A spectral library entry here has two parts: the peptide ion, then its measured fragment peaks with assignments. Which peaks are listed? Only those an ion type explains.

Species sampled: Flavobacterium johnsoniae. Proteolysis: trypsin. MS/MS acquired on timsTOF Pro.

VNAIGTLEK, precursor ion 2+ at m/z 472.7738
[268.128,4] "b3-NH3+"
[276.153,5] "y2+"
[285.159,9] "b3+"
[385.246,3] "int IGTL"
[389.235,10] "y3+"
[401.202,3] "int GTLE"
[529.306,7] "y5-H2O+"
[547.308,100] "y5+"
[651.382,3] "b7-H2O+"
[660.392,99] "y6+"
[731.431,97] "y7+"
[828.453,6] "y8-NH3+"
[845.473,68] "y8+"
Reliability: 0.99